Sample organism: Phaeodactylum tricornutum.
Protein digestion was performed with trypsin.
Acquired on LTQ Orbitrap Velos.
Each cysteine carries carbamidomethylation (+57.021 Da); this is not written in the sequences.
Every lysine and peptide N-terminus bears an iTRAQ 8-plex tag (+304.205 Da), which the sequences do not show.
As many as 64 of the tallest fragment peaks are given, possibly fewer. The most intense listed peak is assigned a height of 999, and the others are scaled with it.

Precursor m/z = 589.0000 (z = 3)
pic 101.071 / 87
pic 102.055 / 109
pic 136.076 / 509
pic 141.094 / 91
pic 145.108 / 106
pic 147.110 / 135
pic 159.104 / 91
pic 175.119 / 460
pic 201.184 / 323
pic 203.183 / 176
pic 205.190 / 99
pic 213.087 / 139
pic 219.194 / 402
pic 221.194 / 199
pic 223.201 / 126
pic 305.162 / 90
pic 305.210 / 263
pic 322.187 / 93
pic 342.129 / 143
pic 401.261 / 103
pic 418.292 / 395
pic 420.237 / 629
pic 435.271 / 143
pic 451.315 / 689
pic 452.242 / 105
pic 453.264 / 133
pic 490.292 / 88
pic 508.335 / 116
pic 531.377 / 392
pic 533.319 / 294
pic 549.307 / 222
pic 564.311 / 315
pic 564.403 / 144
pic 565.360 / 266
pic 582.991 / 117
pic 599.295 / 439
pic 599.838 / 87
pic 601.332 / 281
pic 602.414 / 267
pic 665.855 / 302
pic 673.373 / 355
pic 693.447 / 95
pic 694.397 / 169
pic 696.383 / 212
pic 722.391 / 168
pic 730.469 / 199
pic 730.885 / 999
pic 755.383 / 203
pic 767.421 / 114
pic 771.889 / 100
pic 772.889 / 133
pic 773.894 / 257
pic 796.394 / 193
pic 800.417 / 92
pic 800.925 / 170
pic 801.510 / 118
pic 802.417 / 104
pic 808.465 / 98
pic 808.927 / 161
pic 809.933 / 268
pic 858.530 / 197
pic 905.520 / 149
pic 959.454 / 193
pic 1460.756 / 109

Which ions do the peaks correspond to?
175.12 = y1, 322.19 = y2, 435.27 = y3, 564.31 = y4, 599.84 = y7²⁺, 673.37 = y8²⁺, 420.24 = b1, 601.33 = b5²⁺, 665.86 = b6²⁺, 722.39 = b7²⁺, 305.16 = y2-NH3, 582.99 = precursor-H2O³⁺, 102.06 = imm(E), 305.21 = intact tag

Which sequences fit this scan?
DFSKDELFR
Match probability: 0.99
Alternative assignments: -

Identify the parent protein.
1-deoxy-D-xylulose 5-phosphate reductoisomerase, apicoplastic (DXR, B2KJ91), residues 260 to 268 (not unique: other genes encoding it, 1).

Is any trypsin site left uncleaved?
missed=1; after K4.

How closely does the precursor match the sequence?
The theoretical value, m/z 588.9962, yields a relative error of +6.5 ppm.

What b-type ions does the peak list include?
b1, b5, b6 and b7.